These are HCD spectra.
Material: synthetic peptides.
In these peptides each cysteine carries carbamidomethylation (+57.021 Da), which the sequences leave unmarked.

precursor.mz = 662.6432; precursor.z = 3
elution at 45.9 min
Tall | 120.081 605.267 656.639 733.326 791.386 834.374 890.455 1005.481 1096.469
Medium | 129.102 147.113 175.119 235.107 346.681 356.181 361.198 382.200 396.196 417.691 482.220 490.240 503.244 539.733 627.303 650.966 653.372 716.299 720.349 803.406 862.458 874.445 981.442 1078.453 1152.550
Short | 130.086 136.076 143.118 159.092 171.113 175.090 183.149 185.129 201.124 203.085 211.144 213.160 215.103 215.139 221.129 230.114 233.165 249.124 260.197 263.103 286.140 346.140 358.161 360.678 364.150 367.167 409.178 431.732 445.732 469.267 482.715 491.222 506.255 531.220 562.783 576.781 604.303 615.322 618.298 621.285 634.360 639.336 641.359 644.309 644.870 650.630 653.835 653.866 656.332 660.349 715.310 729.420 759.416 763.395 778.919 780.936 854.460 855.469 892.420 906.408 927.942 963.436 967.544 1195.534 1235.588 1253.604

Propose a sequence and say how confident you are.
  MAFRDVAVDFTQDEWR (secure)

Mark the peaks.
imm F 120.081; internal VA-CO 143.118; imm W 159.092; internal VA 171.113; a2+ 175.090; y1+ 175.119; b2+ 203.085; internal DV 215.103; internal FT-CO 221.129; internal TQ 230.114; internal DF-CO 235.107; internal FT 249.124; internal DF 263.103; internal DVA 286.140; internal DFT-H2O 346.140; y5-H2O++ 358.161; b6++ 360.678; y2+ 361.198; internal DFT 364.150; y5++ 367.167; b7++ 396.196; y6-NH3++ 409.178; y6++ 417.691; b8++ 445.732; y7-H2O++ 482.220; y7-NH3++ 482.715; y3+ 490.240; y7++ 491.222; b9++ 503.244; b4+ 506.255; y8-H2O++ 539.733; b10++ 576.781; y4+ 605.267; b11-H2O++ 618.298; b5+ 621.285; b11++ 627.303; precursor-H2O+++ 656.639; y5-H2O+ 715.310; y5-NH3+ 716.299; b6+ 720.349; y5+ 733.326; a7+ 763.395; b7+ 791.386; y6+ 834.374; a8+ 862.458; b8+ 890.455; y14++ 892.420; b15++ 906.408; y15++ 927.942; y7-H2O+ 963.436; y7+ 981.442; b9+ 1005.481; y8-H2O+ 1078.453; y8+ 1096.469; b10+ 1152.550; y9+ 1195.534; b11-H2O+ 1235.588; b11+ 1253.604

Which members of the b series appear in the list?
b2, b4, b5, b6, b7, b8, b9, b10, b11 and b15.

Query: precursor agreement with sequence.
Against the calculated m/z of 662.6440, the error is -1.2 ppm.